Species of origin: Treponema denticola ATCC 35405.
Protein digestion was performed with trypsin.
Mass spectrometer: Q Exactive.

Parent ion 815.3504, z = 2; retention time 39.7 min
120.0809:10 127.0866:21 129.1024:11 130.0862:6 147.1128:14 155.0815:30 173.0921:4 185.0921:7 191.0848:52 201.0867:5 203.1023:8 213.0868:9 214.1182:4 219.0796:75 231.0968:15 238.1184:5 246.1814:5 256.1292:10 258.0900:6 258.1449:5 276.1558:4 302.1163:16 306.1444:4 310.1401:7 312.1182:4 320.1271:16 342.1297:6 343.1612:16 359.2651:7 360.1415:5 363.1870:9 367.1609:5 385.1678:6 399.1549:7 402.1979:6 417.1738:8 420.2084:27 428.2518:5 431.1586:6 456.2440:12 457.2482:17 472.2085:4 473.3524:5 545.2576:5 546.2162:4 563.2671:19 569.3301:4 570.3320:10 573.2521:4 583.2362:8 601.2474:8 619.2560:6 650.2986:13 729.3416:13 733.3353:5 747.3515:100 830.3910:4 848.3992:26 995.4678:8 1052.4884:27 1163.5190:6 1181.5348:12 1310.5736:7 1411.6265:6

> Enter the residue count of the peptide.
A total of 15 residues.

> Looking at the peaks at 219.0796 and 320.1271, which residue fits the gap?
The step is 101.0475; threonine (T) has residue mass 101.0477 and matches it.

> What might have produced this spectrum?
- M[Oxidation]ATEEGFTPSE[Methyl]GSEK [0.90]

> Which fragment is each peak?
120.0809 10 F immonium
127.0866 21 unassigned
129.1024 11 y1-H2O
130.0862 6 y1-NH3
147.1128 14 y1
155.0815 30 b2-CH4SO
173.0921 4 internal-AT
185.0921 7 internal-PS
191.0848 52 a2
201.0867 5 internal-E[Methyl]G
203.1023 8 internal-TE-CO
213.0868 9 internal-TE-H2O
214.1182 4 unassigned
219.0796 75 b2
231.0968 15 internal-TE
238.1184 5 unassigned
246.1814 5 unassigned
256.1292 10 b3-CH4SO
258.0900 6 unassigned
258.1449 5 y2-H2O
276.1558 4 y2
302.1163 16 b3-H2O
306.1444 4 internal-GFT
310.1401 7 unassigned
312.1182 4 unassigned
320.1271 16 b3
342.1297 6 internal-TEE-H2O
343.1612 16 unassigned
359.2651 7 unassigned
360.1415 5 internal-TEE
363.1870 9 y3
367.1609 5 unassigned
385.1678 6 unassigned
399.1549 7 unassigned
402.1979 6 y4-H2O
417.1738 8 unassigned
420.2084 27 y4
428.2518 5 unassigned
431.1586 6 b4-H2O
456.2440 12 unassigned
457.2482 17 unassigned
472.2085 4 unassigned
473.3524 5 unassigned
545.2576 5 y5-H2O
546.2162 4 unassigned
563.2671 19 y5
569.3301 4 unassigned
570.3320 10 unassigned
573.2521 4 unassigned
583.2362 8 unassigned
601.2474 8 internal-PSE[Methyl]GSE
619.2560 6 unassigned
650.2986 13 y6
729.3416 13 y7-H2O
733.3353 5 unassigned
747.3515 100 y7
830.3910 4 y8-H2O
848.3992 26 y8
995.4678 8 y9
1052.4884 27 y10
1163.5190 6 y11-H2O
1181.5348 12 y11
1310.5736 7 y12
1411.6265 6 y13

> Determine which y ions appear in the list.
y1, y2, y3, y4, y5, y6, y7, y8, y9, y10, y11, y12 and y13.

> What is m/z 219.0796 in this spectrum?
The ion b2 accounts for m/z 219.0796: the first 2 residues (MA), charge 1+.

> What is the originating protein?
Flagellar filament outer layer protein (flaA, Q73M00), residues 332 to 346.